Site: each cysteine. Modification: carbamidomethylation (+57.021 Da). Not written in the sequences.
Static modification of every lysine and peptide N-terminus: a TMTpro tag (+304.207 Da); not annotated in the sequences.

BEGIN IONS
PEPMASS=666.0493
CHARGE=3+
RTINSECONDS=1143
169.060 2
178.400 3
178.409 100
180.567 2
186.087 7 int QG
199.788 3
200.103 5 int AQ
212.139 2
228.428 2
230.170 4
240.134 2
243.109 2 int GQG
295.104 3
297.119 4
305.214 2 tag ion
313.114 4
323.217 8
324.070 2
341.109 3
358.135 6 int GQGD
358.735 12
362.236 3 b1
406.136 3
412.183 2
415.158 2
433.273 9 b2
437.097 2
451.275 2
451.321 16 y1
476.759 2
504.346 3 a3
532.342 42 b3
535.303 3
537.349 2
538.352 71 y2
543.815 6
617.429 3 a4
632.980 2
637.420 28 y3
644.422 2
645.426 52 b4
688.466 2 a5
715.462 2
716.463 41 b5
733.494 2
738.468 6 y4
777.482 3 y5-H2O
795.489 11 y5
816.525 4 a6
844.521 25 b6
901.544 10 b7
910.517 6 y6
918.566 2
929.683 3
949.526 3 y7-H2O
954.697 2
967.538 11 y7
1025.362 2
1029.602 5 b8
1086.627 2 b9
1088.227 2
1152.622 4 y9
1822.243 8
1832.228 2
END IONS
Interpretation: GAVLAQGQGDGTVSK (very strong)
Elemental formula: C73[13C]14H148N20[15N]4O28; Monoisotopic mass: 1995.1246 Da; Mass error: +0.7 ppm; Explained intensity: 64%; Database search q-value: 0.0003; Protein: DNA-binding protein RFX5 (RFX5, P48382); Residues: 527-541

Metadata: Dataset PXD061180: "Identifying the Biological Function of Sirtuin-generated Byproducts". Organism of origin: Homo sapiens. Conditions of this sample: strain: HCT116; material: cell lysate; extract: soluble fraction after 48-58 °C heat gradient; multiplexed treatments: water control, O-acetyl-ADP-ribose, ADP-ribose, nicotinamide, NAD, AMP (1 mM each). Protease: trypsin. Measured on Orbitrap Fusion Lumos (HCD).